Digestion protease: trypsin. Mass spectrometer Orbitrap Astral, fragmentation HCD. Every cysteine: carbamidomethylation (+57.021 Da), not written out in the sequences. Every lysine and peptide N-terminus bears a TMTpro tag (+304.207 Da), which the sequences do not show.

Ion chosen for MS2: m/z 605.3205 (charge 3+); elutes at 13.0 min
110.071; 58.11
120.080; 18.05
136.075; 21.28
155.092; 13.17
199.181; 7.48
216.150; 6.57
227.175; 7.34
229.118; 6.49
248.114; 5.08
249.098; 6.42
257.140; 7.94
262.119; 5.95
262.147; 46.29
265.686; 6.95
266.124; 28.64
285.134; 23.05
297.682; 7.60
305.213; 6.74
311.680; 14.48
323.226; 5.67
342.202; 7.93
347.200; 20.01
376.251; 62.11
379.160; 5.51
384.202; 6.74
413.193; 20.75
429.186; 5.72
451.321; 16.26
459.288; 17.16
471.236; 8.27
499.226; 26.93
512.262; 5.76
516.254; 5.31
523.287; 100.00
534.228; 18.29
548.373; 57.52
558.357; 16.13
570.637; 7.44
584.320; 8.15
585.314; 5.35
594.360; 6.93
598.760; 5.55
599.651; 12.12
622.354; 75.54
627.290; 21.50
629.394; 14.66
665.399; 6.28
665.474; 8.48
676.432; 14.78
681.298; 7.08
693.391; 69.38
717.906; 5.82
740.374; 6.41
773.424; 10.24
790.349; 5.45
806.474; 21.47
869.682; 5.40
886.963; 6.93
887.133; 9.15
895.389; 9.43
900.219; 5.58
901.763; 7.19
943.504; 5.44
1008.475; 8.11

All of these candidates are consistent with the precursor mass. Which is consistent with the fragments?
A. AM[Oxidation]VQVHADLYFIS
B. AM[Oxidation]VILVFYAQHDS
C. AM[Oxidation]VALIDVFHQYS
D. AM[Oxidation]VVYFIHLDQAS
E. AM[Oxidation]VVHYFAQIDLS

Pick C, AM[Oxidation]VALIDVFHQYS. Compare the matched b and y ions: 3 for A, 3 for B, 10 for C, 3 for D and 3 for E.

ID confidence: 99%
Ions assigned: 534.228 -> y4, 681.298 -> y5, 895.389 -> y7, 1008.475 -> y8, 376.251 -> b1, 523.287 -> b2, 622.354 -> b3, 693.391 -> b4, 806.474 -> b5, 773.424 -> b11²⁺, 379.160 -> y3-H2O, 459.288 -> b2-CH4SO, 558.357 -> b3-CH4SO, 629.394 -> b4-CH4SO, 594.360 -> a3, 665.399 -> a4, 199.181 -> int. LI-CO, 227.175 -> int. LI, 229.118 -> int. ID, 257.140 -> int. FH-CO, 266.124 -> int. HQ, 285.134 -> int. FH, 342.202 -> int. LID, 384.202 -> int. VFH, 413.193 -> int. FHQ, 429.186 -> int. HQY, 499.226 -> int. DVFH, 512.262 -> int. VFHQ, 110.071 -> immonium H, 120.080 -> immonium F, 136.075 -> immonium Y, 305.213 -> tag ion